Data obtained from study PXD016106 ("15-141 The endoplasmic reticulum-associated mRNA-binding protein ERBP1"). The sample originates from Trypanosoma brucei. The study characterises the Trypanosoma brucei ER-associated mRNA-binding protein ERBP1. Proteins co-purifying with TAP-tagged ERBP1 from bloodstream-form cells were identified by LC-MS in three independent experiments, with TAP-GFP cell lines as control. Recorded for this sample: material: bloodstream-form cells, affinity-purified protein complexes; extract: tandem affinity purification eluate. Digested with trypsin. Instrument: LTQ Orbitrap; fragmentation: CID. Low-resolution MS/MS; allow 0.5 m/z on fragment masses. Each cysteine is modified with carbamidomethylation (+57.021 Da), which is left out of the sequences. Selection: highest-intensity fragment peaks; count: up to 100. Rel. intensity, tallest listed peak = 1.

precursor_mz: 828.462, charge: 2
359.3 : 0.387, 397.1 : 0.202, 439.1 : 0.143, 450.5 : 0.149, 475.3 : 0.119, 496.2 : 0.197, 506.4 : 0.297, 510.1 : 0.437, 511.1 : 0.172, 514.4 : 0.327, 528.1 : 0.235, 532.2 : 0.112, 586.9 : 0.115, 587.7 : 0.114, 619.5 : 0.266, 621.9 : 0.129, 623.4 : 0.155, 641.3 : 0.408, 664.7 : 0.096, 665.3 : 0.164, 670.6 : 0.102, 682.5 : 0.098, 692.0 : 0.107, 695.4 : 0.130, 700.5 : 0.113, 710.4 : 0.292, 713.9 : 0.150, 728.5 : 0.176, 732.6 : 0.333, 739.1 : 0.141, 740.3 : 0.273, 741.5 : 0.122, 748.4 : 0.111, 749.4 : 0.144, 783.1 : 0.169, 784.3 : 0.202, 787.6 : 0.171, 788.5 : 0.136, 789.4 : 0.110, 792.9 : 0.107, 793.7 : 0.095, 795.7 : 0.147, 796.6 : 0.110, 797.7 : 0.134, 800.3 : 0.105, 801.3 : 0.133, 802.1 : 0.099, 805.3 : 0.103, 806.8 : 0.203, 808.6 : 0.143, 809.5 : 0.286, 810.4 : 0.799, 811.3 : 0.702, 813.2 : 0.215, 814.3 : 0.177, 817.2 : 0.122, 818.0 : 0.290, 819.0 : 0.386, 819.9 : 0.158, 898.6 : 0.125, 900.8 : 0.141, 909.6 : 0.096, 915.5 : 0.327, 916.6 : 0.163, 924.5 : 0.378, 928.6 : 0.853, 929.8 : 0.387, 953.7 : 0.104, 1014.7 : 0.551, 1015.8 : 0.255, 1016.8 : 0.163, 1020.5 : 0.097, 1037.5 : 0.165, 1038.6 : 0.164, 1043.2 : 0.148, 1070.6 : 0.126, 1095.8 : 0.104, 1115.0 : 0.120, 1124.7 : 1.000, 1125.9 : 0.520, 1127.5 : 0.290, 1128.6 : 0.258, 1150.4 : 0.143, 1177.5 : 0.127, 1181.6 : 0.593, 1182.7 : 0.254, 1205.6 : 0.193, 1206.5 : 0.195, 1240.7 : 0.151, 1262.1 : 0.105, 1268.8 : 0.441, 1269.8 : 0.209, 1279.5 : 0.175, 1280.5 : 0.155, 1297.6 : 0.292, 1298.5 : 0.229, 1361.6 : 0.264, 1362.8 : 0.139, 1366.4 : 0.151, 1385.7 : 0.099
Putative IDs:
  ASASASGPVPVLLFSPR | near certain
Calculated monoisotopic mass: 1654.9043 Da
Matched intensity: 34%
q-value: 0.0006
Source protein: Uncharacterized protein (Tb11.01.2610, Q383J5)
Taxon: Trypanosoma brucei
Ions assigned:
359.3,y3
506.4,y4
619.5,y5
732.6,y6
928.6,y8
1124.7,y10
1181.6,y11
1268.8,y12
670.6,y13^2
475.3,b6
532.2,b7
728.5,b9
924.5,b11
1037.5,b12
710.4,b9-18
514.4,y9^2 or b7-18
819.0,parent-18^2
929.8,y8 isotope
1125.9,y10 isotope
1182.7,y11 isotope
1269.8,y12 isotope